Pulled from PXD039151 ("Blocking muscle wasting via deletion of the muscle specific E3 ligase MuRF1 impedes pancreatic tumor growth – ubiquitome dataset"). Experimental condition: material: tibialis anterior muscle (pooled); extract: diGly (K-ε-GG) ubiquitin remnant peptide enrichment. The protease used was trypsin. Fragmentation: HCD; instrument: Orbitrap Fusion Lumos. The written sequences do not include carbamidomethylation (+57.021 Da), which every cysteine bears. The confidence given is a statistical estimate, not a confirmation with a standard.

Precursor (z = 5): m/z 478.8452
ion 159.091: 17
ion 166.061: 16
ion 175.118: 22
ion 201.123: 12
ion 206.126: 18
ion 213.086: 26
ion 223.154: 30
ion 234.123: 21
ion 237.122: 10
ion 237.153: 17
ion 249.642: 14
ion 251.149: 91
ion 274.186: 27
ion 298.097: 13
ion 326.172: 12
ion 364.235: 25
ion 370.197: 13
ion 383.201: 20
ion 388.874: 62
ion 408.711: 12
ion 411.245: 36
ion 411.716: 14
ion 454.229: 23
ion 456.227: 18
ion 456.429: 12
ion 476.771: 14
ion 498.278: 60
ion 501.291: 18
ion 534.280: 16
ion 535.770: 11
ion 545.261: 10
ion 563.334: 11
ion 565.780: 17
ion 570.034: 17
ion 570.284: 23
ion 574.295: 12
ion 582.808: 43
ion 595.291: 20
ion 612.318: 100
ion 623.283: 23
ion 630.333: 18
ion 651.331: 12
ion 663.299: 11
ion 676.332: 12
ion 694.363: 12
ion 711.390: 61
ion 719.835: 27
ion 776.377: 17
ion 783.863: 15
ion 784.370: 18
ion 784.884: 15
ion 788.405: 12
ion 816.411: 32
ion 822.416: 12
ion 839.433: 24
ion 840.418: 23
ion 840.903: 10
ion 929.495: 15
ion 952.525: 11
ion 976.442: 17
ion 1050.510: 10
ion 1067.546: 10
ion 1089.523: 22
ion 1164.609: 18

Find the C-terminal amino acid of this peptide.
R = arginine.

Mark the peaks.
175.118 (y1), 274.186 (y2), 411.245 (y3), 206.126 (y3++), 498.278 (y4), 249.642 (y4++), 612.318 (y5), 711.390 (y6), 952.525 (y8), 476.771 (y8++), 1067.546 (y9), 534.280 (y9++), 1164.609 (y10), 582.808 (y10++), 388.874 (y10+++), 651.331 (y11++), 456.227 (y18^5), 251.149 (b2), 364.235 (b3), 501.291 (b4), 630.333 (b5), 816.411 (b6), 408.711 (b6++), 929.495 (b7), 1089.523 (b8), 545.261 (b8++), 719.835 (b11++), 776.377 (b12++), 595.291 (y5-NH3), 694.363 (y6-NH3), 822.416 (y7-NH3), 411.716 (y7-NH3++), 574.295 (y10-NH3++), 223.154 (a2), 213.086 (internal PD), 298.097 (internal CH), 326.172 (internal PDL), 454.229 (internal PDLQ), 159.091 (imm. W), 456.429 (y18^5 isotope)

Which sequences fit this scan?
LHLHEWICHPDLQVNSHVR (99%)